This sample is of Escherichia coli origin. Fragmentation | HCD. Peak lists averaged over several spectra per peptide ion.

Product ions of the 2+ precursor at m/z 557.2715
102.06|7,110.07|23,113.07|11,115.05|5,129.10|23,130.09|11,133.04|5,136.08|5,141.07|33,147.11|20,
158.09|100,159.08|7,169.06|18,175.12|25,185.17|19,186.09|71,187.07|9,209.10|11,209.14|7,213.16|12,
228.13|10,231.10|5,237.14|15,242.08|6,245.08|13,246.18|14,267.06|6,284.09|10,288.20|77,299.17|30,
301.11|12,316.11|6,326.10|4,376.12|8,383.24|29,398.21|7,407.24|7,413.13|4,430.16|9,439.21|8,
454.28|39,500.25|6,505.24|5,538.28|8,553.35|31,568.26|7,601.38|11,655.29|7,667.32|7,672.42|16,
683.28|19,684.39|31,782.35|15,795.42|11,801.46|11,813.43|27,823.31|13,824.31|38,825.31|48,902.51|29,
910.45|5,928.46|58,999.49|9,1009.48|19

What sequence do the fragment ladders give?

Precursor: m/z 557.2715; charge: 2+; neutral mass: 1112.528 Da.

y series (read from the C-terminus; start 19.018, water plus a proton):
y1 147.11: +128.09 = K
y2 246.18: +99.07 = V
y3 383.24: +137.06 = H
y4 454.28: +71.04 = A
y5 553.35: +99.07 = V
y6 684.39: +131.04 = M
y7 813.43: +129.04 = E
y8 928.46: +115.03 = D
y9 999.49: +71.03 = A
Last y ion to whole peptide (MH+): 114.05 = N

b series, N-terminal residue first, counted from a proton (1.007):
b2 186.09: +185.08 = a gap that may be A + N, or G + Q (this step gives no order)
b3 301.11: +115.02 = D
b4 430.16: +129.05 = E

Calculated mass 1112.528 Da; matched peptide NADEMVAHVK.

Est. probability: 99%
Assigned peaks:
  102.06 imm(E)
  110.07 imm(H)
  129.10 y1-H2O
  130.09 y1-NH3
  147.11 y1
  158.09 a2
  159.08 internal AD-CO
  169.06 b2-NH3
  186.09 b2
  187.07 internal AD
  209.10 internal AH
  209.14 internal HV-CO
  237.14 internal HV
  245.08 internal DE
  246.18 y2
  284.09 b3-NH3
  301.11 b3
  316.11 internal ADE
  376.12 internal DEM
  383.24 y3
  398.21 y7-H2O++
  407.24 internal VAHV
  413.13 b4-NH3
  430.16 b4
  439.21 internal MVAH
  454.28 y4
  500.25 y9++
  553.35 y5
  684.39 y6
  795.42 y7-H2O
  813.43 y7
  910.45 y8-H2O
  928.46 y8
  999.49 y9